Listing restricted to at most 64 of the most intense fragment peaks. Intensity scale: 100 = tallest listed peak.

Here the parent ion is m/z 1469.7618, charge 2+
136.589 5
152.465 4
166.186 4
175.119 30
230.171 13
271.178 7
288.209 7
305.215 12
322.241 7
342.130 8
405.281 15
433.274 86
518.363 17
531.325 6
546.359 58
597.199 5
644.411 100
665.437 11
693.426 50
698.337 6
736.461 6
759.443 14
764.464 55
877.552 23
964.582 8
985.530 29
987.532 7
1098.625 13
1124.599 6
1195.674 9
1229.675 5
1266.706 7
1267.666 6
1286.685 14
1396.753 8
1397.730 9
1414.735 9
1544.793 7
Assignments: y1 175.119, y2 288.209, y5 531.325, y6 644.411, y7 759.443, y9 985.530, y10 1098.625, y11 1229.675, y12 1286.685, y13 1414.735, b1 433.274, b2 546.359, b3 693.426, b4 764.464, b5 877.552, b6 964.582, b7 1124.599, b9 1266.706, y2-NH3 271.178, y13-H2O 1396.753, y13-NH3 1397.730, a1 405.281, a2 518.363, a3 665.437, internal PED 342.130, cleaved tag 305.215
Best candidate: [+304.2071]-QLFALSC[+57.0215]AAEEQGMLPEDLSGVIR (0.99)
Modified residues: a TMTpro tag on the N-terminus and carbamidomethylation on C7
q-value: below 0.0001
Precursor neutral mass: 2937.509 Da
Stretches of unproven order: P16-E17, S20-V22

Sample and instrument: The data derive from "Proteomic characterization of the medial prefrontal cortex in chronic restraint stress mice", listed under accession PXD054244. Source species: Mus musculus. Experimental condition: material: medial prefrontal cortex. Digestion was done with trypsin. For these measurements the instrument was Orbitrap Fusion Lumos.